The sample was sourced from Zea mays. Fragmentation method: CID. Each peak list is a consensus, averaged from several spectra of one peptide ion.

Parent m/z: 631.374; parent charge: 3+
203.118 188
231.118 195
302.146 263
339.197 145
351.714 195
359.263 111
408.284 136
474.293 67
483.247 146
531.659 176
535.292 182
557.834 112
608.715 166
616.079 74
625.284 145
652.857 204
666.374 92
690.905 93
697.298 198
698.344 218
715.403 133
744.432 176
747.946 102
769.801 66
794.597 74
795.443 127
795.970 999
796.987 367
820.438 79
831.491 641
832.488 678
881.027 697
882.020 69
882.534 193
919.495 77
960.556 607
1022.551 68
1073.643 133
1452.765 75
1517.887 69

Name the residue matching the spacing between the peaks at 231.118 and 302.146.
The gap comes to 71.028. The residue that fits is alanine (A), residue mass 71.037.

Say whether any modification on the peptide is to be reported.
No, none.

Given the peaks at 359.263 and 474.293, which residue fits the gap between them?
The residue matching the gap of 115.030 is aspartate (D), residue mass 115.027.

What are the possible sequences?
MVAPLGLHLPILYDVLK (secure, 99%)

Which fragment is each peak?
[(359.263, "y3"), (474.293, "y4"), (960.556, "y8"), (1073.643, "y9"), (690.905, "y12^2"), (795.970, "y14^2"), (831.491, "y15^2"), (881.027, "y16^2"), (231.118, "b2"), (302.146, "b3"), (203.118, "a2"), (339.197, "internal APLG")]

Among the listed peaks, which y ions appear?
y3, y4, y8, y9, y12, y14, y15 and y16.

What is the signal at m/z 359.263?
The signal at m/z 359.263 is annotated y3: the last 3 residues (VLK), charge 1+.

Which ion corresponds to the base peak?
m/z 795.970 is assigned as y14^2, that is, the last 14 residues (PLGLHLPILYDVLK), charge 2+.

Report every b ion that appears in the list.
b2 and b3.